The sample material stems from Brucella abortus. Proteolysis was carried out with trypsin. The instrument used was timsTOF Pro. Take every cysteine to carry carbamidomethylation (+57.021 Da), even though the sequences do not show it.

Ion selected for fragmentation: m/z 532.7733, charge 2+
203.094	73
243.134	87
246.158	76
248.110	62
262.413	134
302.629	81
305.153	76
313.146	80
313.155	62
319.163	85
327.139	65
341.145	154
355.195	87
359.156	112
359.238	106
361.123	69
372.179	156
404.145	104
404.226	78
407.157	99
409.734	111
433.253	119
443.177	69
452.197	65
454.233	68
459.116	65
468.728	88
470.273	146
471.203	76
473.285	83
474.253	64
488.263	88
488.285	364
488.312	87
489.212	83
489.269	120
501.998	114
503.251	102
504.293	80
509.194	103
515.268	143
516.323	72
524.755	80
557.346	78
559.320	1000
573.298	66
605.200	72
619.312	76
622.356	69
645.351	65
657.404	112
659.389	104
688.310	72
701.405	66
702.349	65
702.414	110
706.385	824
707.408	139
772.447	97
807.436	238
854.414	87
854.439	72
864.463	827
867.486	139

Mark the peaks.
y2 246.158, y3 359.238, y4 488.285, y5 559.320, y6 706.385, y7 807.436, y7^2 404.226, y8 864.463, b4 359.156, y4-H2O 470.273, b4-H2O 341.145, int(EI) 243.134

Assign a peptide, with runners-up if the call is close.
EAGTFAEIAR, probability 99%

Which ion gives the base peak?
m/z 559.320, ion y5, the last 5 residues (AEIAR), charge 1+.

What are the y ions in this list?
y2, y3, y4, y5, y6, y7 and y8.

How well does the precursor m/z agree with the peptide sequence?
Error +2.1 ppm vs. calculated m/z 532.7722.